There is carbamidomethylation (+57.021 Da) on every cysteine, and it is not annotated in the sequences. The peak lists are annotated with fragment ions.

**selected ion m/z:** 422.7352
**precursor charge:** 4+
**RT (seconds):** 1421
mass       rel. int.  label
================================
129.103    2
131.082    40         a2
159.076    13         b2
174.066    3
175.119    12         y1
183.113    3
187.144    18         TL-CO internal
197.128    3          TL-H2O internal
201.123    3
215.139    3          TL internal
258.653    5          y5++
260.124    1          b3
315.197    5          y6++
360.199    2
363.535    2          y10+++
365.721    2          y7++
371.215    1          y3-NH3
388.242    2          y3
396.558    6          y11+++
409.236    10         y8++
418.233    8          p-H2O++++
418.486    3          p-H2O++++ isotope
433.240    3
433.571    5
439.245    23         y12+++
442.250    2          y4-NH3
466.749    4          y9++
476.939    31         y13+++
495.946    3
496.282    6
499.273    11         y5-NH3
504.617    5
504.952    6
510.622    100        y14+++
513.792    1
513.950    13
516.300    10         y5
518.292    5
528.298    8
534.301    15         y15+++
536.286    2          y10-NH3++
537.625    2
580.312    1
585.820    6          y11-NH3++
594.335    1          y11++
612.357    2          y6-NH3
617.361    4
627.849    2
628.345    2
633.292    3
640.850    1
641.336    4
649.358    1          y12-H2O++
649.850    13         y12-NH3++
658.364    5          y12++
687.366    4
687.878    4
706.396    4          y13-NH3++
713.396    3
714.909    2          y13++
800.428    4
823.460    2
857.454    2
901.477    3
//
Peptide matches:
1. SATLQVRDSTLGAGRR (99%)
PTMs: none; Elemental formula: C68H122N26O24; Precursor mass error: -0.5 ppm; Matched intensity: 77%; Backbone bonds with an ion: 13 of 15; Taxon: Homo sapiens; Neutral mass: 1686.912 Da; Residues the ladder does not order: G12-A13, G14-R15

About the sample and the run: This sample is of Homo sapiens origin. The digesting enzyme was trypsin. These are HCD spectra.